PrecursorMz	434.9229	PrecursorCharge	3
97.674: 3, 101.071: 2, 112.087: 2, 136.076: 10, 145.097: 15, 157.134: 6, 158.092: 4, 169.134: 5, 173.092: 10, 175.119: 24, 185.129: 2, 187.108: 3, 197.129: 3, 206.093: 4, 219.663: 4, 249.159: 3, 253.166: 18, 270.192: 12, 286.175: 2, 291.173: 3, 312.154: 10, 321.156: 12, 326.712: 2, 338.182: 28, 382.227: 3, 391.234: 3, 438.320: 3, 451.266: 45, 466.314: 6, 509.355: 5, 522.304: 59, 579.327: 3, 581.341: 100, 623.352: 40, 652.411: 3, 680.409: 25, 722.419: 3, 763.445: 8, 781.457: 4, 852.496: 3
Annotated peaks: 112.09 [Imm-R-17], 136.08 [Imm-Y], 145.10 [int. TA-28], 157.13 [int. AL-28], 158.09 [y1-17], 169.13 [int. PV-28], 173.09 [int. TA], 175.12 [y1], 185.13 [int. AL], 197.13 [int. PV], 253.17 [b2-17], 270.19 [b2], 286.18 [int. TAL], 291.17 [b5^2], 312.15 [int. PVD], 321.16 [y2-17], 338.18 [y2], 382.23 [b7-18^2], 391.23 [b7^2], 438.32 [a4], 451.27 [y3], 466.31 [b4], 522.30 [y4], 581.34 [b5], 623.35 [y5], 652.41 [a6], 680.41 [b6], 722.42 [y6], 763.45 [b7-18], 781.46 [b7], 852.50 [b8]
Possible identities:
1) LRPVDVTALYR - 0.99
Modifications: none
Calculated monoisotopic mass: 1301.7456 Da
Mass error: +1.0 ppm
Share of listed intensity explained: 94%
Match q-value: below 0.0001
From protein: Uncharacterized protein (LtaPh_3028900, A0A640KMF6)
Precursor neutral mass: 1301.747 Da

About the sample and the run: Species listed for the study: Leishmania tarentolae and Trypanosoma cruzi cruzi. Enzyme used for proteolysis: trypsin. Fragmentation by HCD; spectra measured on Q Exactive.